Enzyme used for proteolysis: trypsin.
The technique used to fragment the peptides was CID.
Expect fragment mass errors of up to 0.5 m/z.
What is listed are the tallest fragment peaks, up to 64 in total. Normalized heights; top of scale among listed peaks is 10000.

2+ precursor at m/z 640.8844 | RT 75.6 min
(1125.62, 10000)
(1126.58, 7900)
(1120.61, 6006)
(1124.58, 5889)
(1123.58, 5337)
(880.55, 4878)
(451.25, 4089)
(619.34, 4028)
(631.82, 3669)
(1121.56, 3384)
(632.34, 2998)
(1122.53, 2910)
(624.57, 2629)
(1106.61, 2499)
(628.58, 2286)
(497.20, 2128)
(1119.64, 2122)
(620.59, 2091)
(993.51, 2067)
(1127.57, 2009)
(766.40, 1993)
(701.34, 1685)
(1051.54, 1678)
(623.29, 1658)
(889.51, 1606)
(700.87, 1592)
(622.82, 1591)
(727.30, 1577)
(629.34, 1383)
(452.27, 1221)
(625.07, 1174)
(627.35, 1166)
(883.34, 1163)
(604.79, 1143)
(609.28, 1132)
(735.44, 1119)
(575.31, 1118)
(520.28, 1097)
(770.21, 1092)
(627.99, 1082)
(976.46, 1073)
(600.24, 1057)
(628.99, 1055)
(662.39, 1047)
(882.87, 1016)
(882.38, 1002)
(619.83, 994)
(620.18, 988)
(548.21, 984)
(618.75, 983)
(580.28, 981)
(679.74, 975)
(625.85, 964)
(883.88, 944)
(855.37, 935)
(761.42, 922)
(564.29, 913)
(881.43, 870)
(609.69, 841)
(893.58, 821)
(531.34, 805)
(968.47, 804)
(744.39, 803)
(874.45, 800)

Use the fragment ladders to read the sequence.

Precursor at m/z 640.8844 and 2+, hence neutral mass 1279.754 Da.

y fragments, read from the C-terminus, starting with one water and one proton (19.018):
y? 662.39: +643.37 = residues not identified by this step
y? 761.42: +99.03 = V
y? 889.51: +128.09 = Q
Gap from the last y ion to MH+: 391.25 = S with the terminal +304.21

b ions read from the N-terminal end; the starting point is a proton (1.007):
b2 520.28: +519.27 = a gap that fits N + T, or Q + S, after taking off the terminal +304.21 (order open)
b3 619.34: +99.06 = V
b4 766.40: +147.06 = F
b5 880.55: +114.15 = N
b6 993.51: +112.96 = L/I
b7 1106.61: +113.10 = L/I
Last b -> MH+ - H2O (whole peptide): 156.14 = R

Spectrum assigned to [+304.2071]-SQVFNILR (calc. 1279.757 Da). The steps do not tell L from I, so the letters chosen there are not shown by the ladders.

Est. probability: 99%
Interpreted peaks: 662.39: y5, 761.42: y6, 889.51: y7, 520.28: b2, 619.34: b3, 766.40: b4, 880.55: b5, 993.51: b6, 1106.61: b7, 744.39: y6-NH3, 631.82: p-H2O++, 881.43: b5 isotope